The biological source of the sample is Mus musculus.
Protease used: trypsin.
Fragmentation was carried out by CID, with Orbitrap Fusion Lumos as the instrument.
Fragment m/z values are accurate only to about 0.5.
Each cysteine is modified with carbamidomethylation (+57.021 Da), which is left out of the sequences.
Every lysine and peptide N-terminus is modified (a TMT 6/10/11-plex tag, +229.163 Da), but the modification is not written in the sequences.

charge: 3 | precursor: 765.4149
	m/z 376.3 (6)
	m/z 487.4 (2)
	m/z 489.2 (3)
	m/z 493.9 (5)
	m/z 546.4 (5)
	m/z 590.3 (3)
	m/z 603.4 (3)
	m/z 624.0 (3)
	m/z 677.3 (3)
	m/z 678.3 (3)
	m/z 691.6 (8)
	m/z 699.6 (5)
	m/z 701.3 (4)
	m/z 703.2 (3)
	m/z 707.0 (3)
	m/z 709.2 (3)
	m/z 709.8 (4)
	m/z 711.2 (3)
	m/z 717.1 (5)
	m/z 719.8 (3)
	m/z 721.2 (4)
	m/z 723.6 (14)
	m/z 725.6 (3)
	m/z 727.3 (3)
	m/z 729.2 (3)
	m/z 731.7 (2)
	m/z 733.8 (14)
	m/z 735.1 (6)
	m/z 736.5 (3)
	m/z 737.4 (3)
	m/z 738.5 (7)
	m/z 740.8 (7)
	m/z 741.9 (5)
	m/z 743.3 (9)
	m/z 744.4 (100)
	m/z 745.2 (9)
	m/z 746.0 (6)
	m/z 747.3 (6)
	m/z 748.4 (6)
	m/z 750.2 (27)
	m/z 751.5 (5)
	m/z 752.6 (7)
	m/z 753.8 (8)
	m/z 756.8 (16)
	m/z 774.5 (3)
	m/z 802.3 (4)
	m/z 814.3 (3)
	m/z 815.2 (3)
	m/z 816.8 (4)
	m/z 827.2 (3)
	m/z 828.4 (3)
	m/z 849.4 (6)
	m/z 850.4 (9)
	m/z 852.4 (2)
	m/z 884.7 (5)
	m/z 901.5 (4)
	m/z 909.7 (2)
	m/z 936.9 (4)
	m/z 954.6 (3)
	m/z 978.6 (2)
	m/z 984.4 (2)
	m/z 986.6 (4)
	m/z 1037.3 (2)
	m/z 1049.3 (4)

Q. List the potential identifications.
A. EQTLISM(+15.99)PYHVCTLK (99%)

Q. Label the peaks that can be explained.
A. 489.2 [y2]; 590.3 [y3]; 750.2 [y4]; 849.4 [y5]; 986.6 [y6]; 701.3 [b4]; 814.3 [b5]; 901.5 [b6]; 723.6 [b10²⁺]

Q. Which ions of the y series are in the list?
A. y2, y3, y4, y5 and y6.